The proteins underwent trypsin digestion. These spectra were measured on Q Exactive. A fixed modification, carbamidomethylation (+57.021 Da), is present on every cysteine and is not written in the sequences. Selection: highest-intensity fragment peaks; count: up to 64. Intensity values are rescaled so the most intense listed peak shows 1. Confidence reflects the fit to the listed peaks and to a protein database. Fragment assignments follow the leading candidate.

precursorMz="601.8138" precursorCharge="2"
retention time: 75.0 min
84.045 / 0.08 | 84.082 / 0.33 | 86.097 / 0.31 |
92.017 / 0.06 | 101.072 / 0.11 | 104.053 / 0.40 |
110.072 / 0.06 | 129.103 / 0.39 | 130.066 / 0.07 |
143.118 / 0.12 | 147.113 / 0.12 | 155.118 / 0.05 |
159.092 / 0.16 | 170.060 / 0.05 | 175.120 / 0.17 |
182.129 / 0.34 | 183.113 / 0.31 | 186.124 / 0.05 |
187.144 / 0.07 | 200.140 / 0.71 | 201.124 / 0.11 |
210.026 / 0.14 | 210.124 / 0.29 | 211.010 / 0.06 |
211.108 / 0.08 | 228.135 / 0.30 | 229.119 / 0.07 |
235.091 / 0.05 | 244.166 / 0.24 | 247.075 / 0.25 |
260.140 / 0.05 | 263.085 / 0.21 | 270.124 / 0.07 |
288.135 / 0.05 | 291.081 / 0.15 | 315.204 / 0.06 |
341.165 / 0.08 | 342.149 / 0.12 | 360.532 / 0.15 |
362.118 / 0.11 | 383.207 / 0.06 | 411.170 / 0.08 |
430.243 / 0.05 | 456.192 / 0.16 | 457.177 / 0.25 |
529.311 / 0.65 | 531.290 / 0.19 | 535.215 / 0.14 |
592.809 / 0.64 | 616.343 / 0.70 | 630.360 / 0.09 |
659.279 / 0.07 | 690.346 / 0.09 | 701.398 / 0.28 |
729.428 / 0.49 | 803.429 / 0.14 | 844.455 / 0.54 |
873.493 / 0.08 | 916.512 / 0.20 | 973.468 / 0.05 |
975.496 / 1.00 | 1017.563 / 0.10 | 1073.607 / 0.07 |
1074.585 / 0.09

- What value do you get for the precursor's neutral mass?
  1201.613 Da = 2 × (m/z − 1.00728).

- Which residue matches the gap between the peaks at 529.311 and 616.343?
  The gap is 87.032, which matches serine (S), residue mass 87.032.

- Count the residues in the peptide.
  11 residues long.

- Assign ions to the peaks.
  175.120 y1+ +R | 529.311 y5+ | 616.343 y6+ +S | 729.428 y7+ +L | 844.455 y8+ +D | 975.496 y9+ +M | 228.135 b2+ +QV | 210.124 b2-H2O+ | 211.108 b2-NH3+ | 341.165 b3-H2O+ | 342.149 b3-NH3+ | 456.192 b4-H2O+ | 457.177 b4-NH3+ | 101.072 a1+ | 200.140 a2+ | 592.809 prec-H2O++ | 183.113 LS-H2O internal | 201.124 LS internal | 229.119 DL internal | 247.075 MD internal | 84.045 Q-NH3 immonium | 86.097 L/I immonium | 104.053 M immonium

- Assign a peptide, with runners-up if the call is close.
  QVMDLSPSGIR (high, 99%)